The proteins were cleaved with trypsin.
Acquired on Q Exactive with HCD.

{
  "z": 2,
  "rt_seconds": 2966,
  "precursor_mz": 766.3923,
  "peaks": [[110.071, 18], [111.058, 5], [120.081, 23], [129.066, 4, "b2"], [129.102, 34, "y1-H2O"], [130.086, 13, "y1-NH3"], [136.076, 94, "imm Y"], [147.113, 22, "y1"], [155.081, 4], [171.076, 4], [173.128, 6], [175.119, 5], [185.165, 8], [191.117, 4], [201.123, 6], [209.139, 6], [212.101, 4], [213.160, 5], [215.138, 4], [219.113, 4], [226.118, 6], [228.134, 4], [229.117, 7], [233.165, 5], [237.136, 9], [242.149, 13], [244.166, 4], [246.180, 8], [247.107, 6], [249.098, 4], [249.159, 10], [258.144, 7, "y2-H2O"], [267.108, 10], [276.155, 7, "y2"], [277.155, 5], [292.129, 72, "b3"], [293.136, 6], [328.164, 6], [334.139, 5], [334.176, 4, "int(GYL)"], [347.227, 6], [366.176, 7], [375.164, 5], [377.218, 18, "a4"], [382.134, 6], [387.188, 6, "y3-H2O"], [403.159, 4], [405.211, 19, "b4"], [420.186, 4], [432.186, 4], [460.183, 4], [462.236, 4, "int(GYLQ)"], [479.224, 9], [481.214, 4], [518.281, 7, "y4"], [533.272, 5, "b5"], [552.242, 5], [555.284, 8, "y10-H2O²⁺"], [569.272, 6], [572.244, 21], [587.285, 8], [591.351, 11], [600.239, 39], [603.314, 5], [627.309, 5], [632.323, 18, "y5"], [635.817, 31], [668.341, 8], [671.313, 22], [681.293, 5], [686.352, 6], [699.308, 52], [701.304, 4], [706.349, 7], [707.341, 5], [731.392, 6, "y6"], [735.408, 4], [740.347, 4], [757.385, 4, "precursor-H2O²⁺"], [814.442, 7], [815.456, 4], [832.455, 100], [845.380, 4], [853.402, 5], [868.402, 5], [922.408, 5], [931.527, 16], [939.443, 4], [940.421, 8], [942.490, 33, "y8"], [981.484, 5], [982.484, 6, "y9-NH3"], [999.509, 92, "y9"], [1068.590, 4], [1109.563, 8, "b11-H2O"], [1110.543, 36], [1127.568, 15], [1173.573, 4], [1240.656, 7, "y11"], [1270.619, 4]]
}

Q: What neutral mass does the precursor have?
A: Evaluating 2 × (m/z − 1.00728) gives 1530.770 Da.

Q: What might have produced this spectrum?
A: AGYLQGPNVNLEEK
Posterior probability: 99%